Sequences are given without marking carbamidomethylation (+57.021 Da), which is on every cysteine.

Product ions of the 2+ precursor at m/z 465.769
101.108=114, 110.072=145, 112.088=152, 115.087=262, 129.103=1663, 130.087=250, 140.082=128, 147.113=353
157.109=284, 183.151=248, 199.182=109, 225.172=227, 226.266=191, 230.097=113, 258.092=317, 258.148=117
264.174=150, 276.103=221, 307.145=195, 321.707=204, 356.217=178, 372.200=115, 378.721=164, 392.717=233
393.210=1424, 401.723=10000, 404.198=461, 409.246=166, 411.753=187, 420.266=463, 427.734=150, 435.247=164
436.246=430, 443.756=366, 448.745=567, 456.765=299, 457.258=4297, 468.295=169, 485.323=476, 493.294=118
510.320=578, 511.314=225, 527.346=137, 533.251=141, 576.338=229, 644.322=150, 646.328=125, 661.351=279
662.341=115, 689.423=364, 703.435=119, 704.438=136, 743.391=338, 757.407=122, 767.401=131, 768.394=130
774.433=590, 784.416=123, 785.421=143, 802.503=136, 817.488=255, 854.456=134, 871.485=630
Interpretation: RLTRPCK
Estimated confidence: 99%
Could also be: none
Modified residues: only the fixed ones | Monoisotopic mass: 929.5229 Da | Explained intensity: 33% | Residues the ladder does not order: T3-R4
Peaks accounted for:
101.108=114 [imm. K], 110.072=145 [?], 112.088=152 [imm. R-17], 115.087=262 [?], 129.103=1663 [y1-18], 130.087=250 [y1-17], 140.082=128 [?], 147.113=353 [y1]
157.109=284 [?], 183.151=248 [?], 199.182=109 [?], 225.172=227 [?], 226.266=191 [?], 230.097=113 [?], 258.092=317 [?], 258.148=117 [?]
264.174=150 [b4^2], 276.103=221 [?], 307.145=195 [y2], 321.707=204 [?], 356.217=178 [?], 372.200=115 [?], 378.721=164 [?], 392.717=233 [b6^2]
393.210=1424 [?], 401.723=10000 [?], 404.198=461 [y3], 409.246=166 [?], 411.753=187 [?], 420.266=463 [?], 427.734=150 [?], 435.247=164 [?]
436.246=430 [?], 443.756=366 [?], 448.745=567 [?], 456.765=299 [prec-18^2], 457.258=4297 [prec-17^2], 468.295=169 [LTRP internal], 485.323=476 [?], 493.294=118 [?]
510.320=578 [b4-17], 511.314=225 [?], 527.346=137 [b4], 533.251=141 [?], 576.338=229 [?], 644.322=150 [y5-17], 646.328=125 [?], 661.351=279 [y5]
662.341=115 [?], 689.423=364 [?], 703.435=119 [?], 704.438=136 [?], 743.391=338 [?], 757.407=122 [y6-17], 767.401=131 [b6-17], 768.394=130 [?]
774.433=590 [y6], 784.416=123 [?], 785.421=143 [?], 802.503=136 [?], 817.488=255 [?], 854.456=134 [?], 871.485=630 [?]

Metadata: Proteolytic enzyme: trypsin. The measurements were made on Orbitrap Exploris 480.